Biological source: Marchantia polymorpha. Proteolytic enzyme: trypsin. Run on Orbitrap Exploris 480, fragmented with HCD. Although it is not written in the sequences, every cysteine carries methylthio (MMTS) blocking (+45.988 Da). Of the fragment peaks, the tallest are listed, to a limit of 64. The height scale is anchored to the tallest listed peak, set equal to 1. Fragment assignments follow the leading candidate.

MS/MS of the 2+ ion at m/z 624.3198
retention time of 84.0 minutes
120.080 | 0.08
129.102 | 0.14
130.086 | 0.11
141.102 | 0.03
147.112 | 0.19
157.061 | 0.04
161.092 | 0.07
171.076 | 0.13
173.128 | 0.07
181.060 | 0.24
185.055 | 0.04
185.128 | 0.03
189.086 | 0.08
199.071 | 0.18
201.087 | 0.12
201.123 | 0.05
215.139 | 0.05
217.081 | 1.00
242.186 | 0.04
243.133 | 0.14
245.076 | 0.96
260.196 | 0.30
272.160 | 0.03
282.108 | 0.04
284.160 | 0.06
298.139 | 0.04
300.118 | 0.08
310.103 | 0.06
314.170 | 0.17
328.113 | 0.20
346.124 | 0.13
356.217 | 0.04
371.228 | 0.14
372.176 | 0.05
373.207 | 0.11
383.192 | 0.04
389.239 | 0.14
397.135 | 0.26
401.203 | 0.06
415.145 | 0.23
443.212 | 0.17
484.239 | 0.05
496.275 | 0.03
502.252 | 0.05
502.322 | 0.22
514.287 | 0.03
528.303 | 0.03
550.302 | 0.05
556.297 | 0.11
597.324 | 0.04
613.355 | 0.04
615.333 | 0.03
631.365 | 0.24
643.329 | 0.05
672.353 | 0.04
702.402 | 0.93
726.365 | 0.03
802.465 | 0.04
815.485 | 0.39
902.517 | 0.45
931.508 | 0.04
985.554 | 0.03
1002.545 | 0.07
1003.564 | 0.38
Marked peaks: 147.11 [y1] | 260.20 [y2] | 389.24 [y3] | 502.32 [y4] | 631.37 [y5] | 702.40 [y6] | 815.49 [y7] | 902.52 [y8] | 1003.56 [y9] | 245.08 [b2] | 346.12 [b3] | 129.10 [y1-18] | 130.09 [y1-17] | 242.19 [y2-18] | 371.23 [y3-18] | 613.36 [y5-18] | 985.55 [y9-18] | 328.11 [b3-18] | 415.15 [b4-18] | 217.08 [a2] | 161.09 [int TS-28] | 171.08 [int TS-18] | 173.13 [int SI-28] | 185.13 [int IA] | 189.09 [int TS] | 201.09 [int AE] | 201.12 [int SI] | 215.14 [int EL-28] | 243.13 [int EL] | 272.16 [int SIA] | 314.17 [int IAE] | 356.22 [int LEL] | 372.18 [int ELE] | 373.21 [int TSIA] | 401.20 [int SIAE] | 443.21 [int AELE]
Putative peptide: DETSIAELELK, almost certain, 99%
PTMs: none
Theoretical neutral mass: 1246.6293 Da
Mass error: -3.4 ppm
Intensity explained: 80%
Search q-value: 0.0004
Observed mass: 1246.625 Da